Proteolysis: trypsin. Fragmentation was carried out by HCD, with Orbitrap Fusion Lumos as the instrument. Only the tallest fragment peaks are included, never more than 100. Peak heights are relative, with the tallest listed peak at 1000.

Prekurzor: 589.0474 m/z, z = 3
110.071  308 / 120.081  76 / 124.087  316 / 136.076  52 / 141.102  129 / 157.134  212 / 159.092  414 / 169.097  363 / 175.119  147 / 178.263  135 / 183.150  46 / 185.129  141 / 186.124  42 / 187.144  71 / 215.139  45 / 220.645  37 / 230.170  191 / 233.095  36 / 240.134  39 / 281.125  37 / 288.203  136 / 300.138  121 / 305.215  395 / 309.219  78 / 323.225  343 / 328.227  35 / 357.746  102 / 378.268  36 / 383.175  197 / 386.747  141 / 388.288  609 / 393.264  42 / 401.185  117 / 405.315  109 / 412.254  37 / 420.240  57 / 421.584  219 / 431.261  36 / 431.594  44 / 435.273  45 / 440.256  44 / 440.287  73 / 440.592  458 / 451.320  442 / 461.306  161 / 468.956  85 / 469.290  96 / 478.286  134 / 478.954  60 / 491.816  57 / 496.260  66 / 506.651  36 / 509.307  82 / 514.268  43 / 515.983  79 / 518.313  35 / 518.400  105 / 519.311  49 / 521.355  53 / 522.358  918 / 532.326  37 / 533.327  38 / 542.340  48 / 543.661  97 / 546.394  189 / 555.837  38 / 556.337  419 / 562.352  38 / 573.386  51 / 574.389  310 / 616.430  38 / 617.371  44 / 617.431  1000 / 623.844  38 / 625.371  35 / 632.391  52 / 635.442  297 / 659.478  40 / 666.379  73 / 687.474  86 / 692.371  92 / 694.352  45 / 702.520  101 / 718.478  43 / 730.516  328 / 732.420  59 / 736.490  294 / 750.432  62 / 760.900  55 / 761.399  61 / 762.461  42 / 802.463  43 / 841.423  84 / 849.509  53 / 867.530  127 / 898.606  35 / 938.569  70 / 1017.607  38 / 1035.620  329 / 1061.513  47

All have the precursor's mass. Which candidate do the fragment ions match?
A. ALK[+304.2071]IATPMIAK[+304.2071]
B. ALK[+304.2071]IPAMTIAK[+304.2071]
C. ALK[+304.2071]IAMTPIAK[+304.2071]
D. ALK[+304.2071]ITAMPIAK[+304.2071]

Option B: ALK[+304.2071]IPAMTIAK[+304.2071].

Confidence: 99%
Peak assignments:
157.134,a2
185.129,b2
300.138,int PAM
305.215,intact tag
309.219,b3²⁺
401.185,int PAMT
451.320,y1
509.307,y7-H2O²⁺
514.268,int PAMTI
518.313,y7²⁺
522.358,y2
617.431,b3
635.442,y3
659.478,int LK[+304.2071]I
702.520,a4
718.478,y4-H2O
730.516,b4
736.490,y4
867.530,y5
898.606,b6
938.569,y6
1017.607,y7-H2O
1035.620,y7